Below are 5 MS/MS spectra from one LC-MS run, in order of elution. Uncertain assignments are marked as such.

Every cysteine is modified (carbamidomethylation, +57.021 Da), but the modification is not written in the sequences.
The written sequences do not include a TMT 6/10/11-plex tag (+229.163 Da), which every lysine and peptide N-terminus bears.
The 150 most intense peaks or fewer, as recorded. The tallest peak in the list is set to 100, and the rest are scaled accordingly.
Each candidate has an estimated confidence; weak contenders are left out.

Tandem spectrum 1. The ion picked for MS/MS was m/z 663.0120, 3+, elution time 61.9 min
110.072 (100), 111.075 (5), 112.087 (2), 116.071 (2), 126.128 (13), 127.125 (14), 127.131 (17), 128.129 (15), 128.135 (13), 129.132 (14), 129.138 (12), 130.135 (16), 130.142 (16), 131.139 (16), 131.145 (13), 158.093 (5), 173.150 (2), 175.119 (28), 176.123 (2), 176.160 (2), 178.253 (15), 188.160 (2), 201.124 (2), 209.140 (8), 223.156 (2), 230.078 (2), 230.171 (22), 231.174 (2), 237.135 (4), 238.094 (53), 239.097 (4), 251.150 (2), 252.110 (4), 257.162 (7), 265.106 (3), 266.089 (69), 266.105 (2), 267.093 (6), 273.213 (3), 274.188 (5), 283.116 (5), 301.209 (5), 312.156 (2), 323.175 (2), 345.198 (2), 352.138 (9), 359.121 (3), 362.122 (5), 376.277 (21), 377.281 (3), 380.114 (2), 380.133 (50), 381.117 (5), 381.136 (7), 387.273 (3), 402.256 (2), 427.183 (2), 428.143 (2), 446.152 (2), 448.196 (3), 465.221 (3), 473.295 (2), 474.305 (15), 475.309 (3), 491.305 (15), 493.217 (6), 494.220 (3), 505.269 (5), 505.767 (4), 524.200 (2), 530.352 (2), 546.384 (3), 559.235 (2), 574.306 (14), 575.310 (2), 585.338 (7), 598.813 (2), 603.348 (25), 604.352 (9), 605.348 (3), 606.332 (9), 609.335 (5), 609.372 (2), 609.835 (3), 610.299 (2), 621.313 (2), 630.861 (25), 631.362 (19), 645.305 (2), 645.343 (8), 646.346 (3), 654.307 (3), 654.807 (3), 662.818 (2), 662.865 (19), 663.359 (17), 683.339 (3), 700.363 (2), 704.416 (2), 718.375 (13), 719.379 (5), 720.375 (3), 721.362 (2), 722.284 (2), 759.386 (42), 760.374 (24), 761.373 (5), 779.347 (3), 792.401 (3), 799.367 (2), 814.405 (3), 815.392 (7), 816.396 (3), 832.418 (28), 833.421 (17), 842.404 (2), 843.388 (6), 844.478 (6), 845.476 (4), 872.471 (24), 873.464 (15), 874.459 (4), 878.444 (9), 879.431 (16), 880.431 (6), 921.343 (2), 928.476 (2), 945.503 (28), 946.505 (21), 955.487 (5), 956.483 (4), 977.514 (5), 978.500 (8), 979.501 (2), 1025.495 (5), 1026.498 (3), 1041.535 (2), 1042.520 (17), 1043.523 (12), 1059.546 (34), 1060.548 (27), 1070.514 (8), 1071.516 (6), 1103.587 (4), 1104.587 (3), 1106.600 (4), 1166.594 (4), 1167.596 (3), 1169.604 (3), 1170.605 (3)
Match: ATGDANIHVSADN(deam)DK
ID confidence: confident, 99%
Labelled peaks:
- y1+, 376.277
- y2+, 491.305
- y3+, 606.332
- y4+, 721.362
- y5+, 792.401
- y6+, 879.431
- y7+, 978.500
- b1+, 301.209
- b2+, 402.256
- b4+, 574.306
- b5+, 645.343
- b6+, 759.386
- b7+, 872.471
- b8++, 505.269
- y2-H2O+, 473.295
- a1+, 273.213
- a7+, 844.478
- imm(H), 110.072
- tag ion, 230.171
- tag reporter, 126.128
- tag reporter, 127.125
- tag reporter, 127.131
- tag reporter, 128.129
- tag reporter, 128.135
- tag reporter, 129.132
- tag reporter, 129.138
- tag reporter, 130.135
- tag reporter, 130.142
- tag reporter, 131.139
- tag reporter, 131.145
- imm(H) iso1, 111.075
- tag ion iso1, 231.174
- y1+ iso1, 377.281
- b8++ iso1, 505.767
- b4+ iso1, 575.310
- b5+ iso1, 646.346
- a7+ iso1, 845.476
- y6+ iso1, 880.431
- y7+ iso1, 979.501

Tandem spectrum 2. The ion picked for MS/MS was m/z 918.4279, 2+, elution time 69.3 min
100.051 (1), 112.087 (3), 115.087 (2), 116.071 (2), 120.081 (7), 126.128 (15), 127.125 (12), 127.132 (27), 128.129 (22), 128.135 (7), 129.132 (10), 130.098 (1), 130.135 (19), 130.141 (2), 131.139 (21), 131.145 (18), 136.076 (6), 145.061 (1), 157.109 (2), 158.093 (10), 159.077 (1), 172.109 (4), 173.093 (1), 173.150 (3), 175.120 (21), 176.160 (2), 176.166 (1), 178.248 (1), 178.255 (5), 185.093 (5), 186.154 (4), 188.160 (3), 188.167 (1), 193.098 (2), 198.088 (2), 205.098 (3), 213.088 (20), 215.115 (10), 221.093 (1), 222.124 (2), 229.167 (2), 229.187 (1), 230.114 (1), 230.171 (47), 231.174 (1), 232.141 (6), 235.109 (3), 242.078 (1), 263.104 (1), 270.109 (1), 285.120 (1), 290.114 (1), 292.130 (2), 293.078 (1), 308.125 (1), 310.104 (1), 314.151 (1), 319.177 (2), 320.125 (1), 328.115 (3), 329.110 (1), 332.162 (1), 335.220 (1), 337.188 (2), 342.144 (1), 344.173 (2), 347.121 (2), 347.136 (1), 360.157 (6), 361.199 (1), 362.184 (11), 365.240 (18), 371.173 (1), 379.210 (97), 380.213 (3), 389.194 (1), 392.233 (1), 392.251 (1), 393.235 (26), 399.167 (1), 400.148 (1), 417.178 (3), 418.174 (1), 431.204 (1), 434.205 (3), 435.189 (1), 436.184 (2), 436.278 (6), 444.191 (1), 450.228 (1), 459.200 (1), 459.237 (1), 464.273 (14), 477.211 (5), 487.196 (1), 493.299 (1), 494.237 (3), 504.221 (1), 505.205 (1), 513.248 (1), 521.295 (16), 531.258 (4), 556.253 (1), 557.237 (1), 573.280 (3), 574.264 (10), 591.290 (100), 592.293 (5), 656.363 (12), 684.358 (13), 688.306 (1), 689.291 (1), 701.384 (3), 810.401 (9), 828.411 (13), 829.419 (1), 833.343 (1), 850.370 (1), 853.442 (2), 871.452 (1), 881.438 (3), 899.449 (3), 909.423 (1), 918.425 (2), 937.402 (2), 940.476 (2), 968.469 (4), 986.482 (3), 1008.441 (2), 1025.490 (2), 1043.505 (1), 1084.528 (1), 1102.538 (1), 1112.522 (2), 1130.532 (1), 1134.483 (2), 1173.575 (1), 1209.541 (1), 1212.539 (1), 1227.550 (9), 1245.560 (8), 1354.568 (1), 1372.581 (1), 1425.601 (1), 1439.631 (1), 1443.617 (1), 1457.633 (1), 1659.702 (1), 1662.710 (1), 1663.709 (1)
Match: unidentified

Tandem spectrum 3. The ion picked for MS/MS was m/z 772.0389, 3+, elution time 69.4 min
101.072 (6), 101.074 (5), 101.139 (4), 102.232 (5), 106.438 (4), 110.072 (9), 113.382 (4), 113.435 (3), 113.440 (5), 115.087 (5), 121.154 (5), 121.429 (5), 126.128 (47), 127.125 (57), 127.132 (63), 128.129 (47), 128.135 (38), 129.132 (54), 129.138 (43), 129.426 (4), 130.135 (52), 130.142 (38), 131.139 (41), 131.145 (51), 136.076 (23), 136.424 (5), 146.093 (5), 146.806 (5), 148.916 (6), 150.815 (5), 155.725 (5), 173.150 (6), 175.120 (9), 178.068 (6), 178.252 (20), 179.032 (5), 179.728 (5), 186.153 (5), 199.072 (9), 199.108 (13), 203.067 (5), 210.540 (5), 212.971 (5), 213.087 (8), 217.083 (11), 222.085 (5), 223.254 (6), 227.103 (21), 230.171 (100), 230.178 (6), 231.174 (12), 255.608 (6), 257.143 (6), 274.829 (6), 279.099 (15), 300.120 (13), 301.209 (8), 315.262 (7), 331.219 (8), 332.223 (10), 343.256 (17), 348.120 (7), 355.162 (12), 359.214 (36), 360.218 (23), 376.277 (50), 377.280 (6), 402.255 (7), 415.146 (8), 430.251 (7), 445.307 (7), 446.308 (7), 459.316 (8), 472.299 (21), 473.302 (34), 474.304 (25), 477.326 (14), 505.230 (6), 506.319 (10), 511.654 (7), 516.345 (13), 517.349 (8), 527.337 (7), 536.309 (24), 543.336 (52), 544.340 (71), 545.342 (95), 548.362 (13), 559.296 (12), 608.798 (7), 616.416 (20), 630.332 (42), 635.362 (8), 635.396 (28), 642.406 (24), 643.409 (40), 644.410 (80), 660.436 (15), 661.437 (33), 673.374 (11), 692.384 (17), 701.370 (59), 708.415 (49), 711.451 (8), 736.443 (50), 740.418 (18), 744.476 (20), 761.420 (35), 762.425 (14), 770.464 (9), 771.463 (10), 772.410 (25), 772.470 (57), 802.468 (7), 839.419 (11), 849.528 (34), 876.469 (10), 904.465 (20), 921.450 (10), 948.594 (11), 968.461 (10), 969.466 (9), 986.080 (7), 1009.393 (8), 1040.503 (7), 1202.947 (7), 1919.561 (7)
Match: IYEGM(ox)EAPEQCPQCK
ID confidence: probable, 90%
Peptide ends: one end was not made by the enzyme
Labelled peaks:
- y1+, 376.277
- y2+, 536.309
- y4+, 761.420
- y5+, 921.450
- b1+, 343.256
- b2+, 506.319
- b3+, 635.362
- b4+, 692.384
- b5+, 839.419
- b6+, 968.461
- b6-CH4SO+, 904.465
- a1+, 315.262
- imm(Q), 101.072
- imm(Y), 136.076
- tag ion, 230.171
- tag reporter, 126.128
- tag reporter, 127.125
- tag reporter, 127.132
- tag reporter, 128.129
- tag reporter, 128.135
- tag reporter, 129.132
- tag reporter, 129.138
- tag reporter, 130.135
- tag reporter, 130.142
- tag reporter, 131.139
- tag reporter, 131.145
- tag ion iso1, 231.174
- y1+ iso1, 377.280
- y4+ iso1, 762.425
- b6+ iso1, 969.466

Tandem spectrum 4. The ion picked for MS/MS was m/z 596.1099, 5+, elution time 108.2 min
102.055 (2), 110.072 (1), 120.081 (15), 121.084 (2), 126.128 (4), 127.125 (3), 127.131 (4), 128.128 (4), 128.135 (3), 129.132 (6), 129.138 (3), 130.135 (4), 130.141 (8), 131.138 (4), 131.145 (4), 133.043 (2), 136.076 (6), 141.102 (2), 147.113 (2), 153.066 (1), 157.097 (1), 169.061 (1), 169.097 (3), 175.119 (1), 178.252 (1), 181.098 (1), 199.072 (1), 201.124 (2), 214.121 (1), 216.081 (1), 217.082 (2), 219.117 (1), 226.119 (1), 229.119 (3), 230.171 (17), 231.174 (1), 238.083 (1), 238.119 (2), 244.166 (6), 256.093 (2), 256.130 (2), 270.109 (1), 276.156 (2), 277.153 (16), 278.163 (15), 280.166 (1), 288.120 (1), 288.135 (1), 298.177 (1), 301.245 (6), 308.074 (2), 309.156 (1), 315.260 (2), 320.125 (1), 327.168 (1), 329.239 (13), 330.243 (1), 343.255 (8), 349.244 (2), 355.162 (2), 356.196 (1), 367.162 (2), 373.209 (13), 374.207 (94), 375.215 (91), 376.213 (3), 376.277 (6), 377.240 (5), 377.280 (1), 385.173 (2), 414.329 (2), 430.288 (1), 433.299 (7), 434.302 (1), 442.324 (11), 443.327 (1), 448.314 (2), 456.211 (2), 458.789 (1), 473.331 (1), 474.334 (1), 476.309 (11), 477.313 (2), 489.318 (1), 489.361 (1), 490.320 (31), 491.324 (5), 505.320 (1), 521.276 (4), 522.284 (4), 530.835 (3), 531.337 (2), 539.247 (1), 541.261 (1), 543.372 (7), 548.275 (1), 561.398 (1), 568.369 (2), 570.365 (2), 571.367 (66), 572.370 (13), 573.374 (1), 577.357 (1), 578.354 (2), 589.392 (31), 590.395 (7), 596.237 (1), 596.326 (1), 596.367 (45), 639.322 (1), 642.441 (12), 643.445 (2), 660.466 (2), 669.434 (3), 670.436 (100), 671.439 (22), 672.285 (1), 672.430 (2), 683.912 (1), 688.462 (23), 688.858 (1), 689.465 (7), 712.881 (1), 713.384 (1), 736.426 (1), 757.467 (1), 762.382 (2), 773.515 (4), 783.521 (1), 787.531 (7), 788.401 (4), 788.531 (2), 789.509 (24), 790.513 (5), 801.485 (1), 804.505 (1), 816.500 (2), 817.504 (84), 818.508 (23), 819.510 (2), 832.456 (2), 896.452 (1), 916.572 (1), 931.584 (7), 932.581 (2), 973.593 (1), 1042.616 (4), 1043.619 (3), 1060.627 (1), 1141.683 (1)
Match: FVLVVEGSVPASEATDSYCM(ox)VGGK
ID confidence: confident, 99%
Labelled peaks:
- y1+, 376.277
- y2+, 433.299
- y3+, 490.320
- y5+, 736.426
- y6+, 896.452
- b1+, 377.240
- b2+, 476.309
- b3+, 589.392
- b4+, 688.462
- b5+, 787.531
- b6+, 916.572
- b7+, 973.593
- b8+, 1060.627
- y5-CH4SO+, 672.430
- y6-CH4SO+, 832.456
- b8-H2O+, 1042.616
- b9-H2O+, 1141.683
- a1+, 349.244
- a2+, 448.314
- a3+, 561.398
- a4+, 660.466
- int(VGG), 214.121
- int(PAS-H2O), 238.119
- int(PAS), 256.130
- int(ASE-H2O), 270.109
- int(ASE), 288.120
- int(PASE), 385.173
- int(PASEA), 456.211
- imm(E), 102.055
- imm(F), 120.081
- imm(C(cam)), 133.043
- imm(Y), 136.076
- tag ion, 230.171
- tag reporter, 126.128
- tag reporter, 127.125
- tag reporter, 127.131
- tag reporter, 128.128
- tag reporter, 128.135
- tag reporter, 129.132
- tag reporter, 129.138
- tag reporter, 130.135
- tag reporter, 130.141
- tag reporter, 131.138
- tag reporter, 131.145
- imm(F) iso1, 121.084
- tag ion iso1, 231.174
- y1+ iso1, 377.280
- y2+ iso1, 434.302
- b2+ iso1, 477.313
- y3+ iso1, 491.324
- b3+ iso1, 590.395
- b4+ iso1, 689.465
- b5+ iso1, 788.531
- b8-H2O+ iso1, 1043.619

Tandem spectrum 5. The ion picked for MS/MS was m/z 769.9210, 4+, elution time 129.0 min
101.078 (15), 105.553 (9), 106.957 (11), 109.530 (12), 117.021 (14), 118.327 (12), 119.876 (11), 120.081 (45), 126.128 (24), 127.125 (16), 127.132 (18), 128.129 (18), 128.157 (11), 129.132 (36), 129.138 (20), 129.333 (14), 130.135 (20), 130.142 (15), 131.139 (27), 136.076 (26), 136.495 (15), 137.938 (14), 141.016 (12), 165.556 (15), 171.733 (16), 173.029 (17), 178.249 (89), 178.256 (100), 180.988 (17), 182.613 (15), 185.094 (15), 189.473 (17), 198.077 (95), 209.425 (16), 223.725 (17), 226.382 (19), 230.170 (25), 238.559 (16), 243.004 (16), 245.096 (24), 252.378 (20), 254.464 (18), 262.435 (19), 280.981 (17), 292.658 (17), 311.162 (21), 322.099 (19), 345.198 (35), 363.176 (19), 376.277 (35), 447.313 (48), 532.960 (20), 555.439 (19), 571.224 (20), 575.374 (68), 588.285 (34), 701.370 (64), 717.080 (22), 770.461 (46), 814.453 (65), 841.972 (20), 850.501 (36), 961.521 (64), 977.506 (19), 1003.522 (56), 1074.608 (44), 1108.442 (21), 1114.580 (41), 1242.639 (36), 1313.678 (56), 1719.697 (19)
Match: N(deam)GADLIFLPM(ox)YYTPASLIFQQAK
ID confidence: likely, 65%
Competing matches: N(deam)GADLIFLP(ox)MYYTPASLIFQQAK - unlikely, 15%; N(deam)GADLIFLPMYYTP(ox)ASLIFQQAK - unlikely, 15%
Labelled peaks for the first candidate:
- y1+, 376.277
- y2+, 447.313
- y3+, 575.374
- y5+, 850.501
- b1+, 345.198
- b4+, 588.285
- b5+, 701.370
- b6+, 814.453
- b7+, 961.521
- b8+, 1074.608
- int(PM(ox)YY), 571.224
- imm(F), 120.081
- imm(Y), 136.076
- tag ion, 230.170
- tag reporter, 126.128
- tag reporter, 127.125
- tag reporter, 127.132
- tag reporter, 128.129
- tag reporter, 129.132
- tag reporter, 129.138
- tag reporter, 130.135
- tag reporter, 130.142
- tag reporter, 131.139

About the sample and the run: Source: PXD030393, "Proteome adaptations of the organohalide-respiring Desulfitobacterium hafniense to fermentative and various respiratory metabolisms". This sample is of Desulfitobacterium hafniense DCB-2 origin. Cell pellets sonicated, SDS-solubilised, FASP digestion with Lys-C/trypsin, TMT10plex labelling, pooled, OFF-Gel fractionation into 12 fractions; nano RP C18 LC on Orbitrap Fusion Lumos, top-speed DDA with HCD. Experimental condition: strain: DCB-2; material: cells; extract: OFF-Gel peptide fraction; fraction: 01. Digestion: trypsin. Instrument: Orbitrap Fusion Lumos (fragmentation by HCD).